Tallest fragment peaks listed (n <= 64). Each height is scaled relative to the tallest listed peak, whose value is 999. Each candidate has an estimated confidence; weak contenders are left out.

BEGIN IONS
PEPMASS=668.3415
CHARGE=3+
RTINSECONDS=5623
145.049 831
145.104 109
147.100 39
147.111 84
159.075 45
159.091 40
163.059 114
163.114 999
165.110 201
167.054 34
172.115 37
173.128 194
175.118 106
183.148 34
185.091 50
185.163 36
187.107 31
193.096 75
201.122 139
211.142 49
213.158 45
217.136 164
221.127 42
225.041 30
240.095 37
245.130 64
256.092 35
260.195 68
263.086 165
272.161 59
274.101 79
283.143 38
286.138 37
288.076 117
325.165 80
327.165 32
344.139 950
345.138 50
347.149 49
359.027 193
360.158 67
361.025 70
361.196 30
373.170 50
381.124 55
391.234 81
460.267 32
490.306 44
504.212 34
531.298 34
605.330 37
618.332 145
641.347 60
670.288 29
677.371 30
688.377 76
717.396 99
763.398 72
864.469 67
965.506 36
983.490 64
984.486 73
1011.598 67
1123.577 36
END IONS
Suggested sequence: SLAAATTTYGTTFVSAVWR [90%]
PTMs: none; Elemental formula: C91H139N23O28; Precursor error: -6.6 ppm; Explained intensity: 15%; From protein: Imidazole glycerol phosphate synthase subunit HisH (hisH, A0A0K2G8K5); Residues: 156-174; Protein's organism: Nitrospira moscoviensis
Fragment annotation: 159.09: imm. W; 173.13: a2; 175.12: y1; 201.12: b2; 272.16: b3; 361.20: y2; 460.27: y3; 531.30: y4; 618.33: y5; 717.40: y6; 864.47: y7; 965.51: y8; 1123.58: y10
Looks chimeric with: MLDASSTFYGYSADVMLK, 3+, precursor 666.97. Ions: 147.11: y1; 245.13: b2; 260.20: y2; 360.16: b3; 391.23: y3; 490.31: y4; 605.33: y5; 763.40: y7

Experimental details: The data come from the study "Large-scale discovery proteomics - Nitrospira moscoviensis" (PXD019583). Organism: Nitrospira moscoviensis. Sample conditions: run type: fraction series; strain: M-1; genome: NZ_CP011801.1; material: cells; medium: NOB mineral salts medium with nitrite; setting: membrane bioreactor, steady state; extract: soluble protein fraction, high pH reversed-phase fractionated; fraction: high pH fraction 8. Cleaved with trypsin. Recorded on Q Exactive.